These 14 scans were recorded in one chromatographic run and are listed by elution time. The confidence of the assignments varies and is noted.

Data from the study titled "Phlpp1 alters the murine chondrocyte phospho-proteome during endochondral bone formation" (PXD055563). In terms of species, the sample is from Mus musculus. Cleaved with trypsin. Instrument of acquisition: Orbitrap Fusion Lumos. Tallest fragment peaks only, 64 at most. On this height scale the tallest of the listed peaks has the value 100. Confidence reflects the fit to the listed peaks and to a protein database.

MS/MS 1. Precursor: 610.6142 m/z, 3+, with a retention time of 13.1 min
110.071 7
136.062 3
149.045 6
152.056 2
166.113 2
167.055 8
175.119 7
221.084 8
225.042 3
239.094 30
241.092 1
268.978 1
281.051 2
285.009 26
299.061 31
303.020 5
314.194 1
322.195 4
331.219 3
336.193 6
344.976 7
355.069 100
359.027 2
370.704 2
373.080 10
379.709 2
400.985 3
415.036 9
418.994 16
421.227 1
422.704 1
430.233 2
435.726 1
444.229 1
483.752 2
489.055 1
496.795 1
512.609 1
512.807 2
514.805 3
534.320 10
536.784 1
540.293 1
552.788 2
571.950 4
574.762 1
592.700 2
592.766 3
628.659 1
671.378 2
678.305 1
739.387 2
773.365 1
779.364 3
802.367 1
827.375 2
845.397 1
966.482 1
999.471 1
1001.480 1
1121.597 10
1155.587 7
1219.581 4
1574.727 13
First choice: [+304.2071]-ATGHSEAGSGS[+79.9663]GDRR at M+1, uncertain / [+304.2071]-ATGHSEAGS[+79.9663]GSGDRR at M+1, outside chance
The fragments leave the site open.
Peaks accounted for for the leading candidate: 110.071 = immonium H; 166.113 = y_2++; 175.119 = y_1; 314.194 = y_2-NH3; 331.219 = y_2; 336.193 = b_4++; 370.704 = b_5-H2O++; 379.709 = b_5++; 422.704 = y_9-H3PO4++; 444.229 = b_6++; 534.320 = b_3; 671.378 = b_4; 678.305 = y_14-H3PO4++; 773.365 = y_8-H3PO4

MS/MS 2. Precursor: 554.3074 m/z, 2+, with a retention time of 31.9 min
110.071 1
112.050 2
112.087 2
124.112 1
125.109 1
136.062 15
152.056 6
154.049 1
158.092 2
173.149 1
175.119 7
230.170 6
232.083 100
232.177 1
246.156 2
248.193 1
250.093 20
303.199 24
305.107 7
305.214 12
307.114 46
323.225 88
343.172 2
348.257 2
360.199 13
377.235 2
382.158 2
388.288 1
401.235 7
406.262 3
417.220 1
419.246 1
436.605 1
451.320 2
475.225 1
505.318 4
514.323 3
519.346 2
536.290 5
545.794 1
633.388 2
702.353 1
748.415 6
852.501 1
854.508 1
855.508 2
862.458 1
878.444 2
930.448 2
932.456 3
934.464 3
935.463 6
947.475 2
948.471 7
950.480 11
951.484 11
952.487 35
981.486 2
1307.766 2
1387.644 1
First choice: [+304.2071]-TLNDNAR, probable
Peaks accounted for: 112.087 = immonium R-NH3; 158.092 = y_1-NH3; 175.119 = y_1; 246.156 = y_2; 305.214 = cleaved tag; 343.172 = y_3-NH3; 360.199 = y_3; 406.262 = b_1; 475.225 = y_4; 519.346 = b_2; 545.794 = p-NH3++; 633.388 = b_3; 702.353 = y_6; 748.415 = b_4; 862.458 = b_5

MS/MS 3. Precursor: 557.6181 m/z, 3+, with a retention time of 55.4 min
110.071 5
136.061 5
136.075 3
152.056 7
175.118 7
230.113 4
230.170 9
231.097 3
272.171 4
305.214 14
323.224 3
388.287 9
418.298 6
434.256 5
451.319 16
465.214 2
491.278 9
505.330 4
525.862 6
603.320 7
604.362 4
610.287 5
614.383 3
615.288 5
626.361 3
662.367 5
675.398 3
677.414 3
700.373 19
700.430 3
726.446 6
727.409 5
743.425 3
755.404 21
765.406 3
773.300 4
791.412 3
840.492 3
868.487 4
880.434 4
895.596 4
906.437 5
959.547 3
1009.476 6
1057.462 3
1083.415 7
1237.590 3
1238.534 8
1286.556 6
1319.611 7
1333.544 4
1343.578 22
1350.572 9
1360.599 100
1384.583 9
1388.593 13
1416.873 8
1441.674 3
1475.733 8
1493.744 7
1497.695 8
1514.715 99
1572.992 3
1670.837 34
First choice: [+304.2071]-EVEEDEYK[+304.2071], carrying a sodium ion in place of a proton (+21.982 Da) at an undetermined site, uncertain
Peaks accounted for: 136.075 = immonium Y; 305.214 = cleaved tag; 434.256 = b_1; 451.319 = y_1; 505.330 = a_2; 610.287 = y_7-H2O++; 614.383 = y_2; 662.367 = b_3; 765.406 = y_3; 791.412 = b_4; 880.434 = y_4; 906.437 = b_5; 1009.476 = y_5; 1057.462 = b_6; 1237.590 = y_7; 1670.837 = p

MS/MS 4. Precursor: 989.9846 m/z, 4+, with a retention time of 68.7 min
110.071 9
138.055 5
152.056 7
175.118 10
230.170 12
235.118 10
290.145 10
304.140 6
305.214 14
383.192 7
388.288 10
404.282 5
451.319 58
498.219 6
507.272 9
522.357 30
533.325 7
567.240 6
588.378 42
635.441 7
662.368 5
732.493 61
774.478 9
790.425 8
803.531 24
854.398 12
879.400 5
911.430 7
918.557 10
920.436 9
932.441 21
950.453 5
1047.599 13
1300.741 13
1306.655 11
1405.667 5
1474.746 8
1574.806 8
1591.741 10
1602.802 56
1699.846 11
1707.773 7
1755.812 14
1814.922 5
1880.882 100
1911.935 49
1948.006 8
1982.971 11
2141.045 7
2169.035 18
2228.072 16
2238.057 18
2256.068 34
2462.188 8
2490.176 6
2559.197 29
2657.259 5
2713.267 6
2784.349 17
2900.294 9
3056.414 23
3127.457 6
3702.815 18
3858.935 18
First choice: [+304.2071]-SDNEETLGRPAQPPN[+0.9840]AGES[+79.9663]PHSPGVEDAPIAK[+304.2071], probable
Peaks accounted for: 110.071 = immonium H; 235.118 = internal PH; 305.214 = cleaved tag; 383.192 = internal PGVE; 451.319 = y_1; 498.219 = internal PGVED; 507.272 = b_2; 522.357 = y_2; 567.240 = internal PPN[+0.9840]AGE; 635.441 = y_3; 732.493 = y_4; 803.531 = y_5; 879.400 = b_5; 918.557 = y_6; 950.453 = y_15-H2O++; 1047.599 = y_7; 1300.741 = y_10; 1306.655 = b_9; 1474.746 = b_11; 1574.806 = a_12; 1602.802 = b_12; 1699.846 = b_13; 1911.935 = b_15; 1948.006 = y_17-H3PO4; 1982.971 = b_16; 2141.045 = a_18; 2169.035 = b_18; 2238.057 = b_19-H3PO4; 2559.197 = b_22-H3PO4; 2713.267 = b_24-H3PO4; 3056.414 = b_27-H3PO4; 3127.457 = b_28-H3PO4

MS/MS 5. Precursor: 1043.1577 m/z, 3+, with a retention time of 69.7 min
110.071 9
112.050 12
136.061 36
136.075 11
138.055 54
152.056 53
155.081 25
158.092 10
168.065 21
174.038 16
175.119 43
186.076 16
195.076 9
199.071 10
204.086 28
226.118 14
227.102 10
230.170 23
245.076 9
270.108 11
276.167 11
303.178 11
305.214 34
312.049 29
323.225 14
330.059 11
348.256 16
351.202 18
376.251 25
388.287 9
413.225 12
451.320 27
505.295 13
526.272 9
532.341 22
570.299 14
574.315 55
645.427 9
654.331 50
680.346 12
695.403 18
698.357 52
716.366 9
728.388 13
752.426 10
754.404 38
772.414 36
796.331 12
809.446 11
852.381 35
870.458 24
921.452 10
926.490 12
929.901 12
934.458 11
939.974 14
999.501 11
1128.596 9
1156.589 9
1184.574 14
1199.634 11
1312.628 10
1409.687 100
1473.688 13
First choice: [+304.2071]-AES[+79.9663]PTPGLTQGTEPGAGQEGAM[+15.9949]FVHTR at M+1, probable / [+304.2071]-AESPT[+79.9663]PGLTQGTEPGAGQEGAM[+15.9949]FVHTR at M+1, outside chance
The fragments leave the site open.
Peaks accounted for for the leading candidate: 110.071 = immonium H; 158.092 = y_1-NH3; 175.119 = y_1; 226.118 = internal PGA; 276.167 = y_2; 305.214 = cleaved tag; 348.256 = a_1; 376.251 = b_1; 413.225 = y_3; 505.295 = b_2; 574.315 = b_3-H3PO4; 772.414 = b_5-H3PO4; 870.458 = y_8-CH4SO; 926.490 = b_7-H3PO4; 934.458 = y_8; 999.501 = y_9-CH4SO; 1184.574 = y_11-CH4SO; 1409.687 = y_14-CH4SO; 1473.688 = y_14

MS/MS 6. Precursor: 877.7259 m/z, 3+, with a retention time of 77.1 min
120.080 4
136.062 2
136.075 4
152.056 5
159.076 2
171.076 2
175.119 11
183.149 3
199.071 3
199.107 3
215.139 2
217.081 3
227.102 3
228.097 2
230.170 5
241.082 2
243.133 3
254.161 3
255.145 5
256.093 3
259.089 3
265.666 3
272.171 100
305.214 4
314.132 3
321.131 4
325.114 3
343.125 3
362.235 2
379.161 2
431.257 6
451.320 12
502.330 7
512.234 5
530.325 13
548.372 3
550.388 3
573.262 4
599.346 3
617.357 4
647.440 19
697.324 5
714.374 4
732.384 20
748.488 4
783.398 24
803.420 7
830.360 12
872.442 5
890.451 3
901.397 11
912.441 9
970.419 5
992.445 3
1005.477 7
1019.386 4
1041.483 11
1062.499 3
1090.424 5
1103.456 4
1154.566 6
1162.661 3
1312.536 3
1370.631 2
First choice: [+304.2071]-GSVSDC[+47.9847]SDGTSELEEPLGEDPR, probable
Peaks accounted for: 159.076 = internal GT; 175.119 = y_1; 199.071 = internal SE-H2O; 199.107 = internal EP-CO; 215.139 = internal EL-CO; 217.081 = internal SE; 227.102 = internal EP; 243.133 = internal EL; 254.161 = y_2-H2O; 255.145 = y_2-NH3; 272.171 = y_2; 305.214 = cleaved tag; 362.235 = b_1; 431.257 = b_2-H2O; 512.234 = internal PLGED; 530.325 = b_3-H2O; 573.262 = y_5; 617.357 = b_4-H2O; 732.384 = b_5-H2O; 783.398 = y_7; 912.441 = y_8; 1041.483 = y_9; 1103.456 = b_8; 1154.566 = y_10; 1370.631 = y_12

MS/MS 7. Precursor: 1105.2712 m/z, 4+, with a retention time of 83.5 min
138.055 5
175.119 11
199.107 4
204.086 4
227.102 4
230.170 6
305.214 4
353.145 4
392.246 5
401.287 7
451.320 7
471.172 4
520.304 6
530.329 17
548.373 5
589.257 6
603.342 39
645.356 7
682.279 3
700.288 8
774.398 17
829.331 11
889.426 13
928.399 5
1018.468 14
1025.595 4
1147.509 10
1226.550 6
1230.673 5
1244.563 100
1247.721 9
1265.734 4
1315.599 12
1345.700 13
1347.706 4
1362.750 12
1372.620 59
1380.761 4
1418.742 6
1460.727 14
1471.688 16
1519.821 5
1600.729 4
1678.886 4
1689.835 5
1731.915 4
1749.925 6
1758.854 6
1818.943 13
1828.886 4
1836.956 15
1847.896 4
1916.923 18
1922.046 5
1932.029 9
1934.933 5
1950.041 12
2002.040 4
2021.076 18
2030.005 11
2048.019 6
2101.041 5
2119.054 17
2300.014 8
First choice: [+304.2071]-SQT[+79.9663]PK[+304.2071]DN[+0.9840]GTASASLAPNGTSGGQEVGAPEEDEDELLR at M+1, probable
Peaks accounted for: 175.119 = y_1; 199.107 = internal PE-CO; 227.102 = internal PE; 305.214 = cleaved tag; 392.246 = b_1; 401.287 = y_3; 471.172 = internal PEED; 520.304 = b_2; 530.329 = y_4; 603.342 = b_3-H3PO4; 645.356 = y_5; 774.398 = y_6; 889.426 = y_7; 1018.468 = y_8; 1147.509 = y_9; 1226.550 = y_10-H2O; 1230.673 = b_5; 1244.563 = y_10; 1247.721 = b_6-H3PO4; 1315.599 = y_11; 1345.700 = b_6; 1362.750 = b_7-H3PO4; 1372.620 = y_12; 1460.727 = b_7; 1471.688 = y_13; 1600.729 = y_14; 1678.886 = b_11-H3PO4; 1689.835 = b_10; 1749.925 = b_12-H3PO4; 1758.854 = b_11-H2O; 1836.956 = b_13-H3PO4; 1847.896 = b_12; 1916.923 = b_13-H2O; 1934.933 = b_13; 1950.041 = b_14-H3PO4; 2021.076 = b_15-H3PO4; 2030.005 = b_14-H2O; 2048.019 = b_14; 2101.041 = b_15-H2O; 2119.054 = b_15

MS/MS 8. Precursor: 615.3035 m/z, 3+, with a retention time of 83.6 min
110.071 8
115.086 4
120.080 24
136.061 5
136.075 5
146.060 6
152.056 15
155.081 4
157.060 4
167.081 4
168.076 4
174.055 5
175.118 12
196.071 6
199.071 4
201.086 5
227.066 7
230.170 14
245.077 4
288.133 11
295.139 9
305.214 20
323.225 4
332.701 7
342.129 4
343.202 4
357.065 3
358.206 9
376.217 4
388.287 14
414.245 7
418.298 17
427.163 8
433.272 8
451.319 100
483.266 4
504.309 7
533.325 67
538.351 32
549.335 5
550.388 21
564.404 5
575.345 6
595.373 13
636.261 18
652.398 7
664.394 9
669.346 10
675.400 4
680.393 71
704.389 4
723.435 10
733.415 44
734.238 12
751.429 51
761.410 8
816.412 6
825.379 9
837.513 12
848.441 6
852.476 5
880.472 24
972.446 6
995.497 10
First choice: [+304.2071]-LDFAEN[+0.9840]SS[+79.9663]GSK[+304.2071], probable
Peaks accounted for: 120.080 = immonium F; 201.086 = internal AE; 227.066 = internal EN[+0.9840]-H2O; 245.077 = internal EN[+0.9840]; 305.214 = cleaved tag; 332.701 = y_4-H3PO4++; 376.217 = y_5-H3PO4++; 418.298 = b_1; 451.319 = y_1; 533.325 = b_2; 538.351 = y_2; 595.373 = y_3; 652.398 = a_3; 664.394 = y_4-H3PO4; 680.393 = b_3; 723.435 = a_4; 733.415 = b_4-H2O; 751.429 = b_4; 852.476 = a_5; 880.472 = b_5; 995.497 = b_6

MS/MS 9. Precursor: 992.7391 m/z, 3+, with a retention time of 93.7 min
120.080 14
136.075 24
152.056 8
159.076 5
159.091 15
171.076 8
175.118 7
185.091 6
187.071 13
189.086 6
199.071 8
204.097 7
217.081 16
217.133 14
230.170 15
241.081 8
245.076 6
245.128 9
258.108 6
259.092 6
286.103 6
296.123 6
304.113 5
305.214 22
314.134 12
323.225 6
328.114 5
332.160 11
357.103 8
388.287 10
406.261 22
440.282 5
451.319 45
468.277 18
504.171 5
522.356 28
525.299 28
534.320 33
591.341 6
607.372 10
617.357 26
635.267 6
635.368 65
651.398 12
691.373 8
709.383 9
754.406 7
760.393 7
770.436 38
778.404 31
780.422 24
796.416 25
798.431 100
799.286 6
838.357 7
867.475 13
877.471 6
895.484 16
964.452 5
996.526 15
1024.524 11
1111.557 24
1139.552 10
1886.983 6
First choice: [+304.2071]-TQTYPTDWSDDES[+79.9663]NNPFSSTDAN, uncertain / [+304.2071]-TQTYPTDWS[+79.9663]DDESNNPFSSTDAN, uncertain
The fragments leave the site open.
Peaks accounted for for the leading candidate: 120.080 = immonium F; 136.075 = immonium Y; 159.091 = immonium W; 171.076 = internal ST-H2O; 187.071 = y_2-NH3; 189.086 = internal ST; 199.071 = internal TD-H2O; 204.097 = y_2; 217.081 = internal TD; 217.133 = internal PF-CO; 245.076 = internal DE; 245.128 = internal PF; 286.103 = internal STD-H2O; 296.123 = internal PTD-H2O; 304.113 = internal STD; 305.214 = cleaved tag; 314.134 = internal PTD; 332.160 = internal PFS; 406.261 = b_1; 504.171 = internal DWSD; 534.320 = b_2; 607.372 = a_3; 617.357 = b_3-H2O; 635.267 = internal PFSSTD; 635.368 = b_3; 770.436 = a_4; 780.422 = b_4-H2O; 798.431 = b_4; 838.357 = y_8; 877.471 = b_5-H2O; 895.484 = b_5; 996.526 = b_6; 1111.557 = b_7

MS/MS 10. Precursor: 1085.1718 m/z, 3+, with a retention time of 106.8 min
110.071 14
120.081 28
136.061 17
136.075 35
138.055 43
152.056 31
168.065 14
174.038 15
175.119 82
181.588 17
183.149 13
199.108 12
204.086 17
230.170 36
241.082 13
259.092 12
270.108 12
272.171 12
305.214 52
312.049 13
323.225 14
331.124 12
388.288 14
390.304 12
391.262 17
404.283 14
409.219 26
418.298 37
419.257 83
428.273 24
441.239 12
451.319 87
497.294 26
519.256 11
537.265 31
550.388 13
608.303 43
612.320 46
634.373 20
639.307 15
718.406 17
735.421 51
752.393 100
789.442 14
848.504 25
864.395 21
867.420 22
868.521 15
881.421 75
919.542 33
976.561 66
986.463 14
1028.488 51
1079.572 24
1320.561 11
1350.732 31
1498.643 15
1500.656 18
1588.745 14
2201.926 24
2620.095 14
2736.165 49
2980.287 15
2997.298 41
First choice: [+304.2071]-ISETLAGIYDDNSLSQDFPGDDS[+79.9663]PRR at M+1, probable
Peaks accounted for: 120.081 = immonium F; 136.075 = immonium Y; 175.119 = y_1; 270.108 = internal PGD; 305.214 = cleaved tag; 331.124 = internal SQD; 390.304 = a_1; 418.298 = b_1; 428.273 = y_3; 497.294 = y_4-H3PO4; 612.320 = y_5-H3PO4; 634.373 = b_3; 735.421 = b_4; 848.504 = b_5; 881.421 = y_8-H3PO4; 919.542 = b_6; 976.561 = b_7; 1028.488 = y_9-H3PO4

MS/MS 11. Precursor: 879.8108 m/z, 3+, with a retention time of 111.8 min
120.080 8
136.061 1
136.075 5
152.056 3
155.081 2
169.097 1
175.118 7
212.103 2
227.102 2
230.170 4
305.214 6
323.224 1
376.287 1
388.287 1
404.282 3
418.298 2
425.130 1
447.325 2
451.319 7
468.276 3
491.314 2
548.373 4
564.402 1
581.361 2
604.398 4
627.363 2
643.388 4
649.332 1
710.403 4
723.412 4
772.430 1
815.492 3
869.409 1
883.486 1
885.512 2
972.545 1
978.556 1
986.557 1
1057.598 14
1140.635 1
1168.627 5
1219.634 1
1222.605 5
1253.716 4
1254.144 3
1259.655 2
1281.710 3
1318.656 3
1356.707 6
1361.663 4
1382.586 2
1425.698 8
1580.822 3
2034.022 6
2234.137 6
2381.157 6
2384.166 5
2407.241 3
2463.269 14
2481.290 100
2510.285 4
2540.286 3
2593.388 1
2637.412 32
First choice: no reliable match

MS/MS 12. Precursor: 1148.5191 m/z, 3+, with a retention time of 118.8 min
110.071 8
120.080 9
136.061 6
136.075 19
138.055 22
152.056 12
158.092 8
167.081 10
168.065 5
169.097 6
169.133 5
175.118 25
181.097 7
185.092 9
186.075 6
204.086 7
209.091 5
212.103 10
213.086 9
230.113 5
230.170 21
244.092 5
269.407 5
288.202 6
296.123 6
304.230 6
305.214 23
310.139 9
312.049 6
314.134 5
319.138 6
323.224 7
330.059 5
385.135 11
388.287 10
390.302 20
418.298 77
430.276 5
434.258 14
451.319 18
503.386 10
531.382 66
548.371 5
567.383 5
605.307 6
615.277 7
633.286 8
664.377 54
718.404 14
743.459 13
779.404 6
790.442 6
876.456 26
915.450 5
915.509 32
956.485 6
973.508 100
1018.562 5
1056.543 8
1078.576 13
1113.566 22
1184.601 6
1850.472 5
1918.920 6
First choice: [+304.2071]-LLPN[+0.9840]GDY[+79.9663]LNM[+15.9949]S[+79.9663]PSEAGTAGTPPDFSAALR, probable
Peaks accounted for: 120.080 = immonium F; 136.075 = immonium Y; 158.092 = y_1-NH3; 167.081 = internal PS-H2O; 175.118 = y_1; 185.092 = internal PS; 212.103 = internal AGT-H2O; 213.086 = internal PN[+0.9840]; 230.113 = internal AGT; 288.202 = y_2; 296.123 = internal PSE-H2O; 305.214 = cleaved tag; 310.139 = internal PPD; 314.134 = internal PSE; 385.135 = internal PN[+0.9840]GD; 390.302 = a_1; 418.298 = b_1; 430.276 = y_4; 503.386 = a_2; 531.382 = b_2; 615.277 = internal PPDFSA; 664.377 = y_6; 743.459 = b_4; 779.404 = y_7; 876.456 = y_8; 915.509 = b_6; 956.485 = y_9-NH3; 973.508 = y_9; 1056.543 = y_10-H2O; 1113.566 = y_11-H2O; 1184.601 = y_12-H2O

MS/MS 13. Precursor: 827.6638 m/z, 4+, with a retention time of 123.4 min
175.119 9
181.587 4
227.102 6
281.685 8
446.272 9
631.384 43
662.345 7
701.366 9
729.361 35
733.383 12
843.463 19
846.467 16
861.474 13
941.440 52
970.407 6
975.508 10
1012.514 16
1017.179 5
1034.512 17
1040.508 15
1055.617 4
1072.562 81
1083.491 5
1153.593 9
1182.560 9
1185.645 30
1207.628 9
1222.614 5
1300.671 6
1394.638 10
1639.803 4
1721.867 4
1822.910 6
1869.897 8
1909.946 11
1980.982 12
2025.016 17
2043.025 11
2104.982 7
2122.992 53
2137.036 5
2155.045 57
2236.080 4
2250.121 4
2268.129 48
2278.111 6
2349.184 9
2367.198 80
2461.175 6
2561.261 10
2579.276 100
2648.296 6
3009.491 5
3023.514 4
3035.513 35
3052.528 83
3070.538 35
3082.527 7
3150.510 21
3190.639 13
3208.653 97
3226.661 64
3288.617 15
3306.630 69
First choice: no confident match

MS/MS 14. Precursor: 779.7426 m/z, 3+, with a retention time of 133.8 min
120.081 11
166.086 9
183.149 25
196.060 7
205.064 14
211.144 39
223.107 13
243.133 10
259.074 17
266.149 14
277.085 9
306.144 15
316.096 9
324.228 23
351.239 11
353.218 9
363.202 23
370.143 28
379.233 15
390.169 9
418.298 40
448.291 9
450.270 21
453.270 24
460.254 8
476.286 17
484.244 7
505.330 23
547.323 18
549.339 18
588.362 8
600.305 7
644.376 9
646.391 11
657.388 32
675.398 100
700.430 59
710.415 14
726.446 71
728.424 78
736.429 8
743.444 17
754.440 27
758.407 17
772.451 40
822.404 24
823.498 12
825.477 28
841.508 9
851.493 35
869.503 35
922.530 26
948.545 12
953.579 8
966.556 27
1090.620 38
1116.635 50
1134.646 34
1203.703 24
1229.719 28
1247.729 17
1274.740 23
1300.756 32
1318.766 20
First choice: [+304.2071]-LSTS[+79.9663]PPPPAIAVPLLEM[+15.9949]GF, probable / [+304.2071]-LST[+79.9663]SPPPPAIAVPLLEM[+15.9949]GF, outside chance
The fragments leave the site open.
Peaks accounted for for the leading candidate: 120.081 = immonium F; 166.086 = y_1; 223.107 = y_2; 266.149 = internal PPA; 306.144 = y_3-CH4SO; 324.228 = internal PLL; 353.218 = internal PAIA; 363.202 = internal PPPA; 370.143 = y_3; 379.233 = internal PPAI; 390.169 = internal LEM[+15.9949]; 418.298 = b_1; 450.270 = internal PPAIA; 453.270 = internal PLLE; 460.254 = internal PPPPA; 476.286 = internal PPPAI; 505.330 = b_2; 547.323 = internal PPPAIA; 549.339 = internal PPAIAV; 588.362 = b_3-H2O; 600.305 = internal PLLEM[+15.9949]; 675.398 = b_4-H3PO4; 758.407 = y_7-CH4SO; 772.451 = b_5-H3PO4; 822.404 = y_7; 869.503 = b_6-H3PO4; 966.556 = b_7-H3PO4; 1134.646 = b_9-H3PO4; 1247.729 = b_10-H3PO4; 1318.766 = b_11-H3PO4